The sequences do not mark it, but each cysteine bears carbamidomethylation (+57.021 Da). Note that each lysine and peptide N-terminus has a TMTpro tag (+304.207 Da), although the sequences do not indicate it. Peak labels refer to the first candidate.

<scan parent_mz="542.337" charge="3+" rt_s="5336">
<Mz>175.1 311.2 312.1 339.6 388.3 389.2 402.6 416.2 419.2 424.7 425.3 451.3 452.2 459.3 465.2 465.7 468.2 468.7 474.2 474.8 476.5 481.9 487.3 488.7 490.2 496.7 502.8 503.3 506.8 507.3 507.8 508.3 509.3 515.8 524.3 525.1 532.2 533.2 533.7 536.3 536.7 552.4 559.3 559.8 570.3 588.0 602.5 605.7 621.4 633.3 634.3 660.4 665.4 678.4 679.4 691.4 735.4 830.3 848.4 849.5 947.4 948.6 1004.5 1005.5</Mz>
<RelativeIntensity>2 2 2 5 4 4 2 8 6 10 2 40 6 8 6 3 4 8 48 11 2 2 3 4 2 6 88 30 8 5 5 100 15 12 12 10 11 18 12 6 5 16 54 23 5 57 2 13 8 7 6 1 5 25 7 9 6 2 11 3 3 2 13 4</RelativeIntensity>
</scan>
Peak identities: 451.3 (y1 +K), 508.3 (y2 +G), 621.4 (y3 +L), 311.2 (y3^2+), 678.4 (y4 +G), 389.2 (y5^2+ +V), 735.4 (b4), 848.4 (b5 +L), 424.7 (b5^2+), 1004.5 (b7 +VG), 502.8 (b7^2+), 559.3 (b8^2+ +L), 588.0 (b9^2+ +G), 474.2 (b6^2+ or y7^2+), 452.2 (y1 13C), 509.3 (y2 13C), 679.4 (y4 13C), 849.5 (b5 13C), 1005.5 (b7 13C)
Rank 1: MELGLVGLGK [99%]
Molecular formula: C61[13C]14H131N13[15N]4O19S | Measured neutral mass: 1623.989 Da

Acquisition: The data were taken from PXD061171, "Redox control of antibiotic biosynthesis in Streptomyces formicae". Taxon: Streptomyces formicae. Protease used: trypsin. Fragment spectra were generated by CID and measured on Orbitrap Eclipse. Fragment tolerance: 0.5 m/z.